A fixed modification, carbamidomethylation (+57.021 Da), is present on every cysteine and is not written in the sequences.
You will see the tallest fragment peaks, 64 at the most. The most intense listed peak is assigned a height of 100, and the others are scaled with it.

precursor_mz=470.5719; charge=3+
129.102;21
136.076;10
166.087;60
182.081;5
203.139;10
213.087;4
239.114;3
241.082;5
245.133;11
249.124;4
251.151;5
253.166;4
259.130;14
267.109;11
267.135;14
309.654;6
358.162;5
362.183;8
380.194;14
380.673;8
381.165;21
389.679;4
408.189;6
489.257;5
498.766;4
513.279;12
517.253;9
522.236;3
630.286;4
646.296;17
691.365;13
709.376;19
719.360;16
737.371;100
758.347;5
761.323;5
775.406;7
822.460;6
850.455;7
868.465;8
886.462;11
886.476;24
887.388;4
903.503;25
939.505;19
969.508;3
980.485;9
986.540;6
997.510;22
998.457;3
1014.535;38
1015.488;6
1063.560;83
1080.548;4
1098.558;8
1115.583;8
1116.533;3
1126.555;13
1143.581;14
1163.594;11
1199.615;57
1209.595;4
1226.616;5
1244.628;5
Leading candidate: KKERETNQETF 0.99
Modifications: none
Theoretical neutral mass: 1408.6947 Da
Bonds covered: 5 of 10
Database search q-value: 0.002
Species: Caenorhabditis elegans
Neutral mass: 1408.694 Da
Stretches of unproven order: E3-N7
Labelled peaks:
m/z 166.09: y1
m/z 267.14: y2
m/z 129.10: b2(2+)
m/z 886.48: b7
m/z 1014.54: b8
m/z 1143.58: b9
m/z 1244.63: b10
m/z 249.12: y2-H2O
m/z 868.47: b7-H2O
m/z 997.51: b8-NH3
m/z 498.77: b8-H2O(2+)
m/z 1126.56: b9-NH3
m/z 1226.62: b10-H2O
m/z 986.54: a8
m/z 1115.58: a9

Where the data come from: The sample analysed here came from Caenorhabditis elegans. Conditions of this sample: strain: syp-4::ha(ie29); gfp::cosa-1(meIs8); genotype: HA-tagged SYP-4, GFP-tagged COSA-1; material: meiotic nuclei from germline; time: young adult (48 hours after L1); medium: peptone-enriched nematode growth medium with E. coli OP50; treatment: bait: anti-HA antibody (SYP-4::HA); extract: anti-HA immunoprecipitation, in-gel digestion. Enzyme: chymotrypsin.